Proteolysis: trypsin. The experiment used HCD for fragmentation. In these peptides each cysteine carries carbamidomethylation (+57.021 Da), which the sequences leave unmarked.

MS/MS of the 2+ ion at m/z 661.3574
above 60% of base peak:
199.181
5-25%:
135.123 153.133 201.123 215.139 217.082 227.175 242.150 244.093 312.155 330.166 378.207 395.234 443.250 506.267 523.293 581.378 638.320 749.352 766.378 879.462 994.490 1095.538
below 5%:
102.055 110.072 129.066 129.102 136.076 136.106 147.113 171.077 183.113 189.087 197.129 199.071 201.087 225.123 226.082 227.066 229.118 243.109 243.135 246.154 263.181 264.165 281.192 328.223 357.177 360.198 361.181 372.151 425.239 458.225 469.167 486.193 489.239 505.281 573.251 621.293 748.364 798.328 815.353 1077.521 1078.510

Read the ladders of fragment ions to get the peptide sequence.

The precursor at m/z 661.3574, charge 2+, has a neutral mass of 1320.700 Da.

y series, reading in from the C-terminus, initial value water plus a proton (19.018):
y1 153.133: +134.115 = K(+6.02)
y2 281.192: +128.059 = Q
y3 395.234: +114.042 = N
y4 523.293: +128.059 = Q
y5 638.320: +115.027 = D
y6 766.378: +128.058 = Q
y7 879.462: +113.084 = L/I
y8 994.490: +115.028 = D
y9 1095.538: +101.048 = T
Final y -> MH+: 226.17 = possibly L/I + L/I

For the b series, read from the N-terminus and start from a proton (1.007):
b2 227.175: +226.168 = possibly L/I + L/I
b3 328.223: +101.048 = T
b4 443.250: +115.027 = D

Partial sequence: [226.168 Da]TDLQDQNQK[Label:13C(6)]. Mass does not tell L from I, so L stands for either.

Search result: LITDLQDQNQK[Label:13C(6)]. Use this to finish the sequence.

- LI: calculated 226.168, observed 226.168
Whole peptide: calculated 1320.698 Da, measured 1320.700.

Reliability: 0.99
Fragment assignments: {"199.181": "a2", "227.175": "b2", "1095.538": "y9", "330.166": "int. ITD", "638.320": "y5", "217.082": "int. TD", "879.462": "y7", "395.234": "y3", "994.490": "y8", "312.155": "int. ITD-H2O", "749.352": "y6-NH3", "523.293": "y4", "506.267": "y4-NH3", "766.378": "y6", "242.150": "int. LQ", "443.250": "b4", "201.123": "int. DL-CO", "135.123": "y1-H2O", "378.207": "y3-NH3", "215.139": "int. IT", "153.133": "y1", "244.093": "int. QD", "264.165": "y2-NH3", "189.087": "int. TD-CO", "357.177": "int. DLQ", "748.364": "y6-H2O", "263.181": "y2-H2O", "486.193": "int. QDQN", "243.109": "int. QN", "281.192": "y2", "489.239": "y8-NH3++", "136.106": "y1-NH3", "199.071": "int. TD-H2O", "621.293": "y5-NH3", "328.223": "b3", "372.151": "int. QDQ", "505.281": "y4-H2O", "1078.510": "y9-NH3", "197.129": "int. IT-H2O", "1077.521": "y9-H2O", "425.239": "b4-H2O", "458.225": "int. TDLQ", "229.118": "int. DL"}